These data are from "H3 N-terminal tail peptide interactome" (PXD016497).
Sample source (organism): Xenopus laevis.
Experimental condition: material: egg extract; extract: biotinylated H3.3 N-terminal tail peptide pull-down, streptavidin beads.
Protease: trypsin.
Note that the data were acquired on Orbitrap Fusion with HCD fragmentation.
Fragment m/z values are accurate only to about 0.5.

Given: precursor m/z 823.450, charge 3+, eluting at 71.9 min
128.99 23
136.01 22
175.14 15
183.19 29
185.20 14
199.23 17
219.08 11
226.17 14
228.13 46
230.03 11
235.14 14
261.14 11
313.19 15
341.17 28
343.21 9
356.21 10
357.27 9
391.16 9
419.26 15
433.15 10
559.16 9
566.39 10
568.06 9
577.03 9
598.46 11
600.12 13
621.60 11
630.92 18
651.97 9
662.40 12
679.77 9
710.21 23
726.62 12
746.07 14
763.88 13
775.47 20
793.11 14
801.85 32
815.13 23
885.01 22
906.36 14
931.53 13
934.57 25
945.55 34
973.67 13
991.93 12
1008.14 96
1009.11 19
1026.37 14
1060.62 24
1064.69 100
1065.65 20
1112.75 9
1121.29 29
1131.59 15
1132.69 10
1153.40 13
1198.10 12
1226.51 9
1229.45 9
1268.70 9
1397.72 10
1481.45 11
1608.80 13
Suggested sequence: GAVIIFVDKQEHADGLLKDLMR (very high, 99%)
Modified residues: none
Intensity explained: 51%
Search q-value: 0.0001
Observed mass: 2467.328 Da
Marked peaks:
128.99 23 b2
136.01 22 none
175.14 15 y1
183.19 29 none
185.20 14 none
199.23 17 none
219.08 11 none
226.17 14 none
228.13 46 b3
230.03 11 none
235.14 14 none
261.14 11 none
313.19 15 a4
341.17 28 b4
343.21 9 none
356.21 10 none
357.27 9 none
391.16 9 none
419.26 15 y3
433.15 10 none
559.16 9 none
566.39 10 y10++
568.06 9 none
577.03 9 none
598.46 11 none
600.12 13 none
621.60 11 none
630.92 18 none
651.97 9 none
662.40 12 y5
679.77 9 none
710.21 23 y18+++
726.62 12 none
746.07 14 none
763.88 13 y13++
775.47 20 y6
793.11 14 none
801.85 32 none
815.13 23 none
885.01 22 y15++
906.36 14 none
931.53 13 none
934.57 25 y16++
945.55 34 y8
973.67 13 none
991.93 12 none
1008.14 96 y17++
1009.11 19 none
1026.37 14 none
1060.62 24 y9
1064.69 100 y18++
1065.65 20 none
1112.75 9 none
1121.29 29 y19++
1131.59 15 y10
1132.69 10 y10 isotope
1153.40 13 none
1198.10 12 none
1226.51 9 none
1229.45 9 none
1268.70 9 y11
1397.72 10 y12
1481.45 11 none
1608.80 13 none